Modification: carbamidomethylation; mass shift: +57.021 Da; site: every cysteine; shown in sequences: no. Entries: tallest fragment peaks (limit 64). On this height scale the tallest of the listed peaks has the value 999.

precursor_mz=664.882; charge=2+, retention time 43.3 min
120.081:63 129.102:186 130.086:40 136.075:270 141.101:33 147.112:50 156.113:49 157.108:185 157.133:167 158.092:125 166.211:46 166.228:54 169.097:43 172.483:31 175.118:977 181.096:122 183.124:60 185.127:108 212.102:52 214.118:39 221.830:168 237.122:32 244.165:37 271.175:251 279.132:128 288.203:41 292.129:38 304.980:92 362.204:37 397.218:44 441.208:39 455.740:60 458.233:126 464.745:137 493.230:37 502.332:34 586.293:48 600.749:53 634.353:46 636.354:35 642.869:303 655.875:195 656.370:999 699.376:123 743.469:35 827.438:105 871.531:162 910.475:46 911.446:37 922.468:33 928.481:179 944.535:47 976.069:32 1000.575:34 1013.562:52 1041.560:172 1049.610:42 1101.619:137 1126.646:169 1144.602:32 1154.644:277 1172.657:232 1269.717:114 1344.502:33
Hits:
#1 RATEQLQTILR | 0.99
Mods: none | Share of listed intensity explained: 64% | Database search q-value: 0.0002 | Species: Mus musculus
Interpreted peaks: 157.108 y1-H2O, 158.092 y1-NH3, 175.118 y1, 271.175 y2-NH3, 288.203 y2, 441.208 b4-NH3, 455.740 b8-H2O²⁺, 458.233 b4, 464.745 b8²⁺, 502.332 y4, 586.293 b5, 655.875 p-H2O²⁺, 656.370 p-NH3²⁺, 699.376 b6, 743.469 y6, 827.438 b7, 871.531 y7, 910.475 b8-H2O, 911.446 b8-NH3, 928.481 b8, 1000.575 y8, 1013.562 a9, 1041.560 b9, 1101.619 y9, 1126.646 a10, 1154.644 b10, 1172.657 y10

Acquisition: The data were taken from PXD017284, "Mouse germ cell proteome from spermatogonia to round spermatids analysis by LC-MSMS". Species of origin: Mus musculus. The sample: material: male germ cells; fraction: fraction 4. Enzymatic digestion was performed using trypsin. Acquired on Q Exactive HF with HCD.